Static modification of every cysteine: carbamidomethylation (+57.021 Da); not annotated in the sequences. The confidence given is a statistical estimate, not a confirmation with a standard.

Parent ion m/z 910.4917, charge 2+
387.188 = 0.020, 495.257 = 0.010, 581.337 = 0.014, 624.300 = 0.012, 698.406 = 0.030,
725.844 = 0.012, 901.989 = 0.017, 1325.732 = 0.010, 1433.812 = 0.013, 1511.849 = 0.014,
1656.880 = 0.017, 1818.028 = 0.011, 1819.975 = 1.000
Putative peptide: EKELVVQIEKEYNAK (probable, 90%)
PTMs: none; Elemental formula: C81H134N20O27; Precursor error: -2.1 ppm; Backbone bonds with an ion: 4 of 14; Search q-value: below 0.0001
Identified fragments:
495.26: y4
624.30: y5
1433.81: y12
387.19: b3
698.41: b6
1325.73: b11
901.99: prec-NH3^2
1819.98: prec

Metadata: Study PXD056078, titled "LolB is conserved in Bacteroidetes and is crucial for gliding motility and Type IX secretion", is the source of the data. Sample species: Flavobacterium johnsoniae. Outer membrane fractions of Flavobacterium johnsoniae wild type and lolA1 or lolB1 deletion strains grown in rich CYE medium were compared by label-free proteomics. The aim was to see which outer membrane proteins and lipoproteins, especially gliding and Type IX secretion components, depend on LolA1 and LolB1. Protease: trypsin. MS instrument: timsTOF Pro.